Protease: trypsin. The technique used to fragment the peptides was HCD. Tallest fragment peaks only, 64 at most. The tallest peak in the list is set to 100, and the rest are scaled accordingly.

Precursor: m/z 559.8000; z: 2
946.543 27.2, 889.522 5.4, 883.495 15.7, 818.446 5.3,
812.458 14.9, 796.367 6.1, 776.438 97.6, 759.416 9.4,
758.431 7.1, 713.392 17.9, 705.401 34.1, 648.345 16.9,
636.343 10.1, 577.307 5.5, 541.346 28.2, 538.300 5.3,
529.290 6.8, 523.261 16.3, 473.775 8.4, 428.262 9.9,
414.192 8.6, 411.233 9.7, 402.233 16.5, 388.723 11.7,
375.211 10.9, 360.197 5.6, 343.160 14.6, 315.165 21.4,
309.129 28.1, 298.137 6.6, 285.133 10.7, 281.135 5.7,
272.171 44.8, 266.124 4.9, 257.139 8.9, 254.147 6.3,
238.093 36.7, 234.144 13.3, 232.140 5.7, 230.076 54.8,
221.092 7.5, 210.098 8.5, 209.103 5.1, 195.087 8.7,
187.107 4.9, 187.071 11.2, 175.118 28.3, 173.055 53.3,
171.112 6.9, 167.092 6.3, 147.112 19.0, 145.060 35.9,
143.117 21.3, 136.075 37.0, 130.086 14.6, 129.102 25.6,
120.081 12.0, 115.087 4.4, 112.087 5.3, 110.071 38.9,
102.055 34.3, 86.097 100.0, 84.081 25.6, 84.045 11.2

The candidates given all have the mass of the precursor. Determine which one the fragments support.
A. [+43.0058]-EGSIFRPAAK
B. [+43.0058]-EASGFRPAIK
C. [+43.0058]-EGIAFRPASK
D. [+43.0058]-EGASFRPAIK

Result: C, [+43.0058]-EGIAFRPASK. Ion matches (b and y): 6 for A, 4 for B, 12 for C and 6 for D.

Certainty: near certain
Annotated peaks: [(147.112, "y1+"), (234.144, "y2+"), (402.233, "y4+"), (705.401, "y6+"), (776.438, "y7+"), (388.723, "y7++"), (889.522, "y8+"), (946.543, "y9+"), (473.775, "y9++"), (173.055, "b1+"), (230.076, "b2+"), (343.160, "b3+"), (129.102, "y1-H2O+"), (130.086, "y1-NH3+"), (758.431, "y7-H2O+"), (759.416, "y7-NH3+"), (145.060, "a1+"), (315.165, "a3+"), (143.117, "internal GI-CO"), (171.112, "internal GI"), (375.211, "internal AFR"), (84.045, "immonium E-H2O"), (84.081, "immonium K-NH3"), (86.097, "immonium L/I"), (102.055, "immonium E"), (112.087, "immonium R-NH3"), (120.081, "immonium F")]